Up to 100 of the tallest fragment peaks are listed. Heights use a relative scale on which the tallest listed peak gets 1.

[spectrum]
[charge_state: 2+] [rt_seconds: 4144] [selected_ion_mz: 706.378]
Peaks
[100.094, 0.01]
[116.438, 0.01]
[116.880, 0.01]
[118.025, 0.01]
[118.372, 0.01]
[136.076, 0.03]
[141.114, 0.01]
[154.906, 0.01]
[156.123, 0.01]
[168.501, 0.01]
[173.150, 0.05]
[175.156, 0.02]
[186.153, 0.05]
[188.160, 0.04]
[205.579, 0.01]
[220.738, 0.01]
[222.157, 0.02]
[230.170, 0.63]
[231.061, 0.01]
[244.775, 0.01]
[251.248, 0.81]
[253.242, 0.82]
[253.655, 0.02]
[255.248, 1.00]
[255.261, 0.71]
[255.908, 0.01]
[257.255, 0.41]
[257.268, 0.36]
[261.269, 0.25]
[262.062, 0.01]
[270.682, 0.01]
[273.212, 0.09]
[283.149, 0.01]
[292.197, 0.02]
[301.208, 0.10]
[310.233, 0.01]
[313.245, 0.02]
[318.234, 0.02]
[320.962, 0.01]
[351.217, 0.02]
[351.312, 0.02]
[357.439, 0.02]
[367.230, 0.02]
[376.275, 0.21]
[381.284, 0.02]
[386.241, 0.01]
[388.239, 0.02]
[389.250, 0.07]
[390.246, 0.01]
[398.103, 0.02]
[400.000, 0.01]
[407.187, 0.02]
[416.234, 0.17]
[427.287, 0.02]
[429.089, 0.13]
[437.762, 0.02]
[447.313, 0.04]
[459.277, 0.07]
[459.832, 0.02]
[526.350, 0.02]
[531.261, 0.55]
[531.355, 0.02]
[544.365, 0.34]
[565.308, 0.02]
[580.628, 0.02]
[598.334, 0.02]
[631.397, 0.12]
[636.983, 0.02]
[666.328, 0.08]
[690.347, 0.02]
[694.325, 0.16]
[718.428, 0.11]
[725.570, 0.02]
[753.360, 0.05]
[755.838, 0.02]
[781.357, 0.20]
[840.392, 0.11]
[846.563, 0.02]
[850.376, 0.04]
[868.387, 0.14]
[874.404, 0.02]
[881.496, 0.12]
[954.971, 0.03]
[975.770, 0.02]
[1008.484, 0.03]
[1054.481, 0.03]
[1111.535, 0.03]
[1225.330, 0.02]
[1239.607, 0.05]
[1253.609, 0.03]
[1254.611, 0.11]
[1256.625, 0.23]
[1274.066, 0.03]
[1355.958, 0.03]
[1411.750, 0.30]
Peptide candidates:
#1 (+229.16)-ADDYSSPAK(+229.16), probability 0.99
Chemical formula: C56[13C]8H100N12[15N]2O21
Explained intensity: 37%
Bonds covered: 8 of 8
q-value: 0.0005
From protein: OCIA domain-containing protein 1 (OCIAD1, A0A3Q2EFX9)
Protein positions: 174-182
Protein's organism: Cyprinodon variegatus
Observed mass: 1410.741 Da
Stretches of unproven order: none
Peak assignments: 230.170 cleaved tag | 531.261 b3 | 544.365 y3 | 1411.750 parent | 376.275 y1 | 781.357 b5 | 416.234 b2 | 694.325 b4 | 868.387 b6 | 881.496 y6 | 631.397 y4 | 718.428 y5 | 840.392 a6 | 301.208 b1 | 273.212 a1 | 666.328 a4 | 753.360 a5 | 850.376 b6-H2O | 447.313 y2 | 136.076 imm. Y | 388.239 a2

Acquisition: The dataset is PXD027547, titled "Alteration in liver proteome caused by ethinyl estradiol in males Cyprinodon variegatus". Source organism: Cyprinodon variegatus. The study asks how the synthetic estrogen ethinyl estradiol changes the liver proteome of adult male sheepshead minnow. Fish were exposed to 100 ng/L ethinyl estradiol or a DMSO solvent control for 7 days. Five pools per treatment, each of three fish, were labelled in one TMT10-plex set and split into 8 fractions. Experimental condition: run type: fraction series; material: liver; sex: male; TMT mix: 5 ethinyl estradiol 100 ng/L pools and 5 solvent control (DMSO) pools; time: 7 days exposure. Proteolysis was carried out with trypsin. MS used: LTQ Orbitrap Elite.